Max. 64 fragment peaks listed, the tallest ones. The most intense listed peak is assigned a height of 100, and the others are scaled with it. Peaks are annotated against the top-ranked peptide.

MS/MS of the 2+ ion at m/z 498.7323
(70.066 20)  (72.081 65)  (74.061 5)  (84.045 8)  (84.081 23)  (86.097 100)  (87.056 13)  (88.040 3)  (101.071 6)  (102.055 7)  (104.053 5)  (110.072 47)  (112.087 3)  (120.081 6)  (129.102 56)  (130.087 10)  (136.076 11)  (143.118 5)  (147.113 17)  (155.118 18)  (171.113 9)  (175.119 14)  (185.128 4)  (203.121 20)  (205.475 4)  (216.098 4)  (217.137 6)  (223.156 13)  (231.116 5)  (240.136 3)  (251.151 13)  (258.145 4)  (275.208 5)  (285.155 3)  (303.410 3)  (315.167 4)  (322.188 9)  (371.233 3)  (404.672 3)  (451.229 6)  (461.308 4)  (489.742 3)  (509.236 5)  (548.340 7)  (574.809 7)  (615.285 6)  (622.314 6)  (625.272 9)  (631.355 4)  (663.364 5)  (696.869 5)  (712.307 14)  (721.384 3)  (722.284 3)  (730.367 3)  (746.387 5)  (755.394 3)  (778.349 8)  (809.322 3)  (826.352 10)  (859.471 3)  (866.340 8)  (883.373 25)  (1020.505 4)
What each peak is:
84.05  E-H2O immonium
86.10  L/I immonium
87.06  N immonium
102.06  E immonium
112.09  R-NH3 immonium
120.08  F immonium
143.12  a(2)
171.11  b(2)
175.12  y(1)
285.16  b(3)
322.19  y(2)
404.67  y(6)-H2O^2+
451.23  y(3)
625.27  y(4)
712.31  y(5)
809.32  y(6)-NH3
826.35  y(6)
866.34  y(7)-NH3
883.37  y(7)
Top hit: LGNSC(pam)EFR
Confidence in the match: near certain, 99%
Elemental formula: C41H65N13O14S
Calculated mass: 995.4495 Da
Precursor error: +0.6 ppm
Matched intensity: 35%
Bonds covered: 7 of 7
Source protein: Double-stranded RNA-specific adenosine deaminase (ADAR, P55265)
Organism: Homo sapiens
Measured neutral mass: 995.450 Da
Residues the ladder does not order: none

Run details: This sample is of Homo sapiens origin. Experimental condition: material: anti-Flag immunoprecipitate from whole-cell lysate; extract: Flag affinity pull-down, SDS-PAGE gel bands. Digestion enzyme: trypsin. How were the spectra acquired? On Q Exactive HF, using HCD.